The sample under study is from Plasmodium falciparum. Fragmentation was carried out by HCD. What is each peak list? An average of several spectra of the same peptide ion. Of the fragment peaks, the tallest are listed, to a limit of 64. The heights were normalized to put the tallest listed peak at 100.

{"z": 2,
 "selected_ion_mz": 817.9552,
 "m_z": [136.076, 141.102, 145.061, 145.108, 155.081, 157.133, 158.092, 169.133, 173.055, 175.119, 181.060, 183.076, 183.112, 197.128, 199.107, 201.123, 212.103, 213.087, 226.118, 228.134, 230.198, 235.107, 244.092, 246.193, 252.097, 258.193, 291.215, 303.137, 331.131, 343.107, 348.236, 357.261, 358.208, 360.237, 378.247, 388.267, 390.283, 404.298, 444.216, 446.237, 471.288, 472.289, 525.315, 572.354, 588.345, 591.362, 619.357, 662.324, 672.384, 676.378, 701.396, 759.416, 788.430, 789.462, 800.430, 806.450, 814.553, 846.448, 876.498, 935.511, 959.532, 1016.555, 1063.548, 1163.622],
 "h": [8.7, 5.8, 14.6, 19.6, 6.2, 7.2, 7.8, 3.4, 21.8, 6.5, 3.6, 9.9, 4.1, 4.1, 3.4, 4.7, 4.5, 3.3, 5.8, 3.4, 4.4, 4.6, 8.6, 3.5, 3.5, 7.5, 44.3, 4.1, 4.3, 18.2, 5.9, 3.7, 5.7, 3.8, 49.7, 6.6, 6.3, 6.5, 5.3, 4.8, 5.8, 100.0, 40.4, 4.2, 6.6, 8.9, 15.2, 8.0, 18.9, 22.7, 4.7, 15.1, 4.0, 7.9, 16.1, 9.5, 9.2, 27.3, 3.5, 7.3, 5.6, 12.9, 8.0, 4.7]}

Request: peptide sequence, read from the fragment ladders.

The 2+ precursor ion, m/z 817.9552, has neutral mass 1633.896 Da.

y ladder from the C-terminus, baseline water + proton = 19.018:
y1 291.215: +272.197 = K(+144.10)
y2 378.247: +87.032 = S
y3 525.315: +147.068 = F
y4 672.384: +147.069 = F
y5 759.416: +87.032 = S
y6 846.448: +87.032 = S
y7 959.532: +113.084 = L/I
y8 1016.555: +57.023 = G
y9 1163.622: +147.067 = F
From the end of the y ladder to the whole peptide (MH+): 471.28 = an unresolved gap

b series read N-terminus first; origin at a proton (1.007):
b1 258.193: +257.186 = L/I with the terminal +144.10
b2 357.261: +99.068 = V
b3 472.289: +115.028 = D
b4 619.357: +147.068 = F
b5 676.378: +57.021 = G
b6 789.462: +113.084 = L/I
b7 876.498: +87.036 = S

Matched to [iTRAQ4plex]-IVDFGLSSFFSK[iTRAQ4plex], 1633.896 Da calc. The masses do not tell L from I, so that choice is not read from the ladders.

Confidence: secure, 99%
Fragment ions:
b3: 472.289
y2: 378.247
y1: 291.215
y3: 525.315
y6: 846.448
b5: 676.378
intact tag: 145.108
y4: 672.384
b4: 619.357
y5: 759.416
y8: 1016.555
a4: 591.362
b6: 789.462
b1: 258.193
y7: 959.532
y9: 1163.622
internal LS: 201.123
internal SF: 235.107
a1: 230.198
internal LS-18: 183.112
y2-18: 360.237
b2: 357.261
b7: 876.498